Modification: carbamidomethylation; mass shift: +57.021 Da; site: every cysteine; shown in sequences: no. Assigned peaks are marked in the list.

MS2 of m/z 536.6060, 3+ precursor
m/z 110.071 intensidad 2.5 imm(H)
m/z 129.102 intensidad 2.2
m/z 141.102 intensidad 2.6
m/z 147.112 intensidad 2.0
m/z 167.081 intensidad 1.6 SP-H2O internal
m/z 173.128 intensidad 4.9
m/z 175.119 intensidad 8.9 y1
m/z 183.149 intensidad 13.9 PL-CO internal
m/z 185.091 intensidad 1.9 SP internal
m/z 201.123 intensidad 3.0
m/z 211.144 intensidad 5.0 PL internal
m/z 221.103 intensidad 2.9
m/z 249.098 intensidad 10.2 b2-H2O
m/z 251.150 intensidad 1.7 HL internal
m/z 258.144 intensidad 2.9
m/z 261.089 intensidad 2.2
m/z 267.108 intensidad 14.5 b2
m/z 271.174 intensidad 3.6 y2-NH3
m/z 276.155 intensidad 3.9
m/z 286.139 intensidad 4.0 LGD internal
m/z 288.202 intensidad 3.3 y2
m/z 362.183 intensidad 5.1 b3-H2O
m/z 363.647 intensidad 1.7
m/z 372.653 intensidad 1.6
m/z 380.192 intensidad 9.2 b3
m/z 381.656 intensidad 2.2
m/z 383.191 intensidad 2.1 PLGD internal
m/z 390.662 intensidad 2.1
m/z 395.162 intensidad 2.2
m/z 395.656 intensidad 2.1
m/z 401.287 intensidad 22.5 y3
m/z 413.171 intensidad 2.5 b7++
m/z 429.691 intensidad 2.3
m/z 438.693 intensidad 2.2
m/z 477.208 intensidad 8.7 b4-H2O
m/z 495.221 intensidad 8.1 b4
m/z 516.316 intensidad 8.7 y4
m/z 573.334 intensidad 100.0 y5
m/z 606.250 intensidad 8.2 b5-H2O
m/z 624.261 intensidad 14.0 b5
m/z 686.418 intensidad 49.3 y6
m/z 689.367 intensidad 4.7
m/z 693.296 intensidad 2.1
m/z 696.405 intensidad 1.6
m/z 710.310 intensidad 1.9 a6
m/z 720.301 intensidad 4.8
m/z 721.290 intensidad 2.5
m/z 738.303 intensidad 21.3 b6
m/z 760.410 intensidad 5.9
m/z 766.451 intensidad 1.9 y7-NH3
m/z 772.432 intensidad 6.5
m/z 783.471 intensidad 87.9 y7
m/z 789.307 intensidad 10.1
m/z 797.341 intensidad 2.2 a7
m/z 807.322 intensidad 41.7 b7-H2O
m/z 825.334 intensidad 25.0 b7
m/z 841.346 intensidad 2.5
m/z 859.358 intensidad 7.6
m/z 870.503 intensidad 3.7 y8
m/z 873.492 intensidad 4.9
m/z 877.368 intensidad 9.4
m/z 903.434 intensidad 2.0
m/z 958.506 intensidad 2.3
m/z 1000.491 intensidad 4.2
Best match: EHLDENSPLGDLLR (prob. 0.99)
Modifications: none
Intensity explained: 81%
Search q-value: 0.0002
Measured neutral mass: 1606.796 Da

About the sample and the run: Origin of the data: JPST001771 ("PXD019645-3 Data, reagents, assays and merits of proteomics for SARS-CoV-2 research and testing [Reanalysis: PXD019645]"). Experimental condition: material: cells. Peptides were produced with trypsin as the protease. MS/MS acquired on Orbitrap Fusion Lumos.